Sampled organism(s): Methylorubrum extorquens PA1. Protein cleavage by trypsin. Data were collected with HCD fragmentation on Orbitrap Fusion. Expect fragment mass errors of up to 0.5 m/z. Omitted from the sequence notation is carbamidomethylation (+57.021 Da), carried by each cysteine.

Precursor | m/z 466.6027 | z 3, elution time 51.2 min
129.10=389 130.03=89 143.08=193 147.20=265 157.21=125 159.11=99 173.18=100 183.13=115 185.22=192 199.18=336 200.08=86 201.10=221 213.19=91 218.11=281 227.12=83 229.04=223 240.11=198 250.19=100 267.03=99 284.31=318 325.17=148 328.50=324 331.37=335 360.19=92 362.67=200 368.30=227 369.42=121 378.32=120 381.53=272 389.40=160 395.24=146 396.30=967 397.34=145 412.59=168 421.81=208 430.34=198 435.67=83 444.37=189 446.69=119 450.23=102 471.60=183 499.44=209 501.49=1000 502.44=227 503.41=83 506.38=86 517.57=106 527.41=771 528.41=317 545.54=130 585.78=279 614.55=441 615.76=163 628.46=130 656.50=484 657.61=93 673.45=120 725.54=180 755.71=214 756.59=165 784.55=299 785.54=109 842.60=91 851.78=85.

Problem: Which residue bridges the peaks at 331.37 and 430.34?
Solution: The match is valine (V): gap 98.97, residue mass 99.07.

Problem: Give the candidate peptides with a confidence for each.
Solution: RPAAMEQLAVLAK
Probability: 99%

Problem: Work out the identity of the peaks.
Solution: 501.49 [y5], 396.30 [b4], 527.41 [b5], 656.50 [b6], 614.55 [y6], 129.10 [a1 or y1-H2O], 331.37 [y3], 328.50 [b6++], 528.41 [b5 M+1], 784.55 [b7], 147.20 [y1], 502.44 [y5 M+1], 499.44 [a5], 430.34 [y4], 397.34 [b4 M+1], 378.32 [b4-H2O], 785.54 [b7 M+1], 657.61 [b6 M+1]

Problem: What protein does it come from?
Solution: Signal recognition particle protein (ffh, A0AAX3WKD7), residues 141 to 153.

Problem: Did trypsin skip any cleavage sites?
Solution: Missed cleavages: none.